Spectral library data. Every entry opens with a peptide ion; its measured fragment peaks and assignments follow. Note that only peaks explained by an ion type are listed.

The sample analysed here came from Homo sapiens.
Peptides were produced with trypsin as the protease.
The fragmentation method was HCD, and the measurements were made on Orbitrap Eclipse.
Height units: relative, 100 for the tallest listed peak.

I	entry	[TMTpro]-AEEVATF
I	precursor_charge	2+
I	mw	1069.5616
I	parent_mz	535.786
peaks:
120.080 11 = Imm-F
145.097 3 = internal-AT-CO
166.086 20 = y1
173.091 7 = internal-AT
249.122 6 = y2-H2O
267.133 20 = y2
305.213 3 = whole tag
320.159 11 = y3-H2O
348.255 2 = a1
376.250 11 = b1
477.297 2 = a2
505.292 19 = b2
526.781 2 = p-H2O 2+
606.339 10 = a3
616.323 1 = b3-H2O
634.334 100 = b3
705.407 10 = a4
715.391 2 = b4-H2O
733.402 49 = b4
776.444 3 = a5
804.438 25 = b5
887.475 2 = b6-H2O
905.484 1 = b6
Assignment confidence: 0.99